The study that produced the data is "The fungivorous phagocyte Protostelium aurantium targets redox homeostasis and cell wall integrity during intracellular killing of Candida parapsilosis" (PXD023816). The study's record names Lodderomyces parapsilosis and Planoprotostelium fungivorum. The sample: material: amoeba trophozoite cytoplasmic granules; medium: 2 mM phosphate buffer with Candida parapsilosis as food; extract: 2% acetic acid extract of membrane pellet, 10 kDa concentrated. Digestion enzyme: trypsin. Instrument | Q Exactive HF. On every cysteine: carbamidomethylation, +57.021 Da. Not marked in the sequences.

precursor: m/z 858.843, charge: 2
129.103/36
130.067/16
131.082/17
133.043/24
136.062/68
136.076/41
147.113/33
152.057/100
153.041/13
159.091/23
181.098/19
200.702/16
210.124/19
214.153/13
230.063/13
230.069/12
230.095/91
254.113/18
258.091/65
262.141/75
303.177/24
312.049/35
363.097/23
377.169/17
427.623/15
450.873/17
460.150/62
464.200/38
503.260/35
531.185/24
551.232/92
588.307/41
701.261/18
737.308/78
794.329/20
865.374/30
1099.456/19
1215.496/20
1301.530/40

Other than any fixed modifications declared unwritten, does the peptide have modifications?
None to report.

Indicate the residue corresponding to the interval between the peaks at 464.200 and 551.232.
For a gap of 87.032, the match is serine (S), with residue mass 87.032.

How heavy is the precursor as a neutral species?
In daltons, 1715.671, from (m/z − 1.00728) × 2.

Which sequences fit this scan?
#1 GTPCSDAYQWSSDDK (prob. 0.99)

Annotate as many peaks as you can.
129.10 y1-H2O+, 131.08 a2+, 133.04 imm C(cam), 136.08 imm Y, 147.11 y1+, 159.09 imm W, 262.14 y2+, 363.10 int CSD, 377.17 y3+, 460.15 int PCSD, 464.20 y4+, 531.19 int PCSDA, 551.23 y5+, 737.31 y6+, 865.37 y7+, 1301.53 y11+

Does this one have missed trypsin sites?
No, none.